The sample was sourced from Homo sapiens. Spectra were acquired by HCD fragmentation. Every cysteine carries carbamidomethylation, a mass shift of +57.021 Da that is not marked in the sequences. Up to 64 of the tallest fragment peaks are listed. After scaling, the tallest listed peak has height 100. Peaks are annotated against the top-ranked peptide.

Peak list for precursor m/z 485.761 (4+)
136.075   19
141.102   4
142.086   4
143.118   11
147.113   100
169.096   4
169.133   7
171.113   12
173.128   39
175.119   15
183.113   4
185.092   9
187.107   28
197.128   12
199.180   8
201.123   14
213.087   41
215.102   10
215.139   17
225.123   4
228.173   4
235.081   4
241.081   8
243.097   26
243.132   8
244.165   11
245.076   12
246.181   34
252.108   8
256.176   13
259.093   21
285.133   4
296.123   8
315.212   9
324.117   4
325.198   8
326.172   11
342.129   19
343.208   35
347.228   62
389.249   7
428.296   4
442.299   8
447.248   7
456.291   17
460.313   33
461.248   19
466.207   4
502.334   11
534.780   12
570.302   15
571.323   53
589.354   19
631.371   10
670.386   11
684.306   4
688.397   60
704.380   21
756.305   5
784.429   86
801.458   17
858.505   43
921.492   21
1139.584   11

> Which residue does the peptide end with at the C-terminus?
K (lysine).

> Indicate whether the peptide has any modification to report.
Negative.

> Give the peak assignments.
| m/z | ion |
|---|---|
| 147.113 | y1 +K |
| 246.181 | y2 +V |
| 347.228 | y3 +T |
| 460.313 | y4 +L |
| 589.354 | y5 +E |
| 704.380 | y6 +D |
| 256.176 | b2 +RV |
| 343.208 | b3 +S |
| 456.291 | b4 +L |
| 571.323 | b5 +D |
| 670.386 | b6 +V |
| 784.429 | b7 +N |
| 921.492 | b8 +H |
| 461.248 | b8++ |
| 534.780 | b9++ +F |
| 1139.584 | b10 +A |
| 570.302 | b10++ |
| 442.299 | y4-H2O |
| 325.198 | b3-H2O |
| 315.212 | a3 |
| 428.296 | a4 |
| 141.102 | internal-AP-CO |
| 169.096 | internal-AP |
| 173.128 | internal-SL-CO |
| 183.113 | internal-SL-H2O |
| 185.092 | internal-PD-CO |
| 187.107 | internal-VS |
| 197.128 | internal-LT-H2O |
| 201.123 | internal-SL |
| 213.087 | internal-PD |
| 215.102 | internal-DV |
| 215.139 | internal-LT |
| 225.123 | internal-EL-H2O |
| 243.132 | internal-EL |
| 245.076 | internal-DE |
| 252.108 | internal-NH |
| 285.133 | internal-HF |
| 324.117 | internal-PDE-H2O |
| 342.129 | internal-PDE |
| 466.207 | internal-DVNH |

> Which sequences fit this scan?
{"RVSLDVNHFAPDELTVK": "high"}

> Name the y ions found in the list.
y1, y2, y3, y4, y5 and y6.

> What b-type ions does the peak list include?
b2, b3, b4, b5, b6, b7, b8, b9 and b10.

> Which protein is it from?
Heat shock protein beta-1 (HSPB1, P04792), residues 96 to 112.